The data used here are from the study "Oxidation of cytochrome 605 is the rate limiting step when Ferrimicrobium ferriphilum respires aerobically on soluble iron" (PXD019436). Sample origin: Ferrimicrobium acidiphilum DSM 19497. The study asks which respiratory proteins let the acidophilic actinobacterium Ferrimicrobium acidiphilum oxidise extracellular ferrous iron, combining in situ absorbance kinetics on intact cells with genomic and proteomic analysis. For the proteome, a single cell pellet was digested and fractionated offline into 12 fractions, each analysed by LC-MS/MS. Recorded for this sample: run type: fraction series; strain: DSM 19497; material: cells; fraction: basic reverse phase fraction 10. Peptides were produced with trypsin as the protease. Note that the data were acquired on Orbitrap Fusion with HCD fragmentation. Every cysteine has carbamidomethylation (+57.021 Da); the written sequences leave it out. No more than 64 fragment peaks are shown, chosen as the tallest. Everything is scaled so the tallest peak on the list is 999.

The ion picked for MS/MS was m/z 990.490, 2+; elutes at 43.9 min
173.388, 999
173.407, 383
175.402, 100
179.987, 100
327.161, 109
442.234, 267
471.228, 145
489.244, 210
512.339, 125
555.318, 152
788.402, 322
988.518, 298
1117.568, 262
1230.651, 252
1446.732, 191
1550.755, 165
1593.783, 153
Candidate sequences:
#1 TVGEFSELESLWIQEGR (strong, 90%)
Formula: C88H134N22O30 | Bonds covered: 7 of 16 | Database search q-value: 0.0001 | Protein: Transketolase (tkt2, A0A0D8FW77) | Location: 933-949 | Protein's organism: Ferrimicrobium acidiphilum | Order not fixed by the main ion series: T1-E4, S6-E7, S10-L11, W12-I13, Q14-R17
Ion assignments: 471.228 y_4-H2O | 489.244 y_4 | 788.402 y_6 | 988.518 y_8 | 1117.568 y_9 | 1230.651 y_10 | 1446.732 y_12 | 1593.783 y_13